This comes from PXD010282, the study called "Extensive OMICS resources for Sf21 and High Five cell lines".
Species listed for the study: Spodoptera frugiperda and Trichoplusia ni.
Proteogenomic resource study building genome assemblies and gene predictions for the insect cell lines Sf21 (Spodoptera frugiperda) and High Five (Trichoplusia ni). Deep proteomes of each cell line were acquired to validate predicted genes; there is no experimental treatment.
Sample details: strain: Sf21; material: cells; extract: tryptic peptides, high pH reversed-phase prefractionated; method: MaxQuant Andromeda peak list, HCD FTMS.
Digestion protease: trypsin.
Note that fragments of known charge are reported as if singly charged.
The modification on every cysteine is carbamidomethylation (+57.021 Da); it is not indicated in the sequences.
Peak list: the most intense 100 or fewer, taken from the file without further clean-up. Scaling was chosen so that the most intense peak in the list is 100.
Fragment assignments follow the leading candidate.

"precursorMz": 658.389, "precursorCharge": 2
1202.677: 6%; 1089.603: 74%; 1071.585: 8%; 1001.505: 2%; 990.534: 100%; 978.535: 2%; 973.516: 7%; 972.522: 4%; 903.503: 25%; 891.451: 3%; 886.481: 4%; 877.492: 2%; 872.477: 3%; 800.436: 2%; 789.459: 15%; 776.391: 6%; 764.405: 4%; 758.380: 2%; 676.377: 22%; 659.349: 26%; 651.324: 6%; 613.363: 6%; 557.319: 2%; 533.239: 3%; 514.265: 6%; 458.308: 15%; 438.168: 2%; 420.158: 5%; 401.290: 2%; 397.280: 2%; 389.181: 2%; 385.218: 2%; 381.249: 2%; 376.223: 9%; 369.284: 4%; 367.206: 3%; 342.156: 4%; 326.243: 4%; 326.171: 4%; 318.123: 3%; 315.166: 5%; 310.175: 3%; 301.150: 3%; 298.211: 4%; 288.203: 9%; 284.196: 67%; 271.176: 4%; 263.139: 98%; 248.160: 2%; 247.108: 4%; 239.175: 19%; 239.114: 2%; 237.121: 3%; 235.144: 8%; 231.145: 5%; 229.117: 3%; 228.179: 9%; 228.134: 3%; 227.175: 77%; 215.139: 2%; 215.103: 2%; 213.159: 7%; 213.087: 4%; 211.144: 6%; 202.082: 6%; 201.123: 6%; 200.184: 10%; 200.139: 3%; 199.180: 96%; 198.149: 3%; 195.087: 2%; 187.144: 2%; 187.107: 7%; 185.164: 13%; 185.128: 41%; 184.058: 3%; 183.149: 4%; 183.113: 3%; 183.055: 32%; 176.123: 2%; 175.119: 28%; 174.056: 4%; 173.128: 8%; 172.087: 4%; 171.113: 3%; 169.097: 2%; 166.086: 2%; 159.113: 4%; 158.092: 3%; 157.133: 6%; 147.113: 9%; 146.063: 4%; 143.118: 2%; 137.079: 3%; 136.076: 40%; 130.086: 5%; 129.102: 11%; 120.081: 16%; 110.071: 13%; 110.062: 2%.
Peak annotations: y8 at 990.53 | a2 at 199.18 | b2 at 227.18 | y9 at 1089.60 | internal GIL at 284.20 | y1 at 175.12 | y7 at 903.50 | y5 at 676.38 | y4 at 458.31 | y6 at 789.46 | internal LV-28 at 185.16 | a2 iso1 at 200.18 | y2 at 288.20 | b2 iso1 at 228.18 | y9-18 at 1071.59 | internal VS at 187.11 | y8-17 at 973.52 | internal LV at 213.16 | internal SN at 202.08 | y10 at 1202.68 | internal SNL at 315.17 | internal VS-28 at 159.11 | b3 at 326.24 | y8-18 at 972.52 | y2-17 at 271.18 | y7-17 at 886.48 | internal VSN at 301.15 | y1-17 at 158.09 | internal NL-28 at 200.14 | internal NL at 228.13 | internal GI at 171.11 | internal GI-28 at 143.12 | y1 iso1 at 176.12 | internal VS-18 at 169.10 | y3 at 401.29 | internal LW[Dioxidation]G at 389.18
Best match: LLVSNLW[Dioxidation]GILR
Posterior probability: 0.90
Modified residues: dioxidation on W7
Formula: C61H102N16O16
Intensity explained: 56%
Backbone bonds with an ion: 10 of 10
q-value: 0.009